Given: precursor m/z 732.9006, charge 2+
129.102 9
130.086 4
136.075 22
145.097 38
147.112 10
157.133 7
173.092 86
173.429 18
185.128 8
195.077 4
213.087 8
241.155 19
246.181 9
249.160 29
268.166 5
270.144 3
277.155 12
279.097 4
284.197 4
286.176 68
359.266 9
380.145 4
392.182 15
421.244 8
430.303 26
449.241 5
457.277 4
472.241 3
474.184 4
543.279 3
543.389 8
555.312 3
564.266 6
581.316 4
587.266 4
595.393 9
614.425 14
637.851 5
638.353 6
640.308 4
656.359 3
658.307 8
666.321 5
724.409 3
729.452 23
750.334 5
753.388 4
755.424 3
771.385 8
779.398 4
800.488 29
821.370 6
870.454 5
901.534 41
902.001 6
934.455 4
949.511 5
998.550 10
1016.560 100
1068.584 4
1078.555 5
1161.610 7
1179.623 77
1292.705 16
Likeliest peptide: TALYDTADAIALVK (0.99)
Formula: C66H109N15O22
Intensity explained: 81%
Organism: [Clostridium] asparagiforme
Precursor neutral mass: 1463.787 Da
Residues the ladder does not order: T1-A2
Ion assignments: y1 at 147.112; y2 at 246.181; y3 at 359.266; y4 at 430.303; y5 at 543.389; y6 at 614.425; y7 at 729.452; y8 at 800.488; y9 at 901.534; y10 at 1016.560; y11 at 1179.623; y12 at 1292.705; b2 at 173.092; b3 at 286.176; b4 at 449.241; b5 at 564.266; y1-H2O at 129.102; y1-NH3 at 130.086; y10-H2O at 998.550; y11-H2O at 1161.610; y11-H2O++ at 581.316; y12-H2O++ at 637.851; b3-H2O at 268.166; a2 at 145.097; a4 at 421.244; int AL-CO at 157.133; int AL at 185.128; int LY-CO at 249.160; int LY at 277.155; int YD at 279.097; int ALV at 284.197; int YDT at 380.145; int LYD at 392.182; imm Y at 136.075; y12-H2O++ 13C at 638.353

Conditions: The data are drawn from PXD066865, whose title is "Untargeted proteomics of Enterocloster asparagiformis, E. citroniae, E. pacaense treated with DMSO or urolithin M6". Experimental condition: material: cell lysate; treatment: vehicle (DMSO); time: 4 h. enzyme=trypsin. The spectra were recorded on Orbitrap Fusion.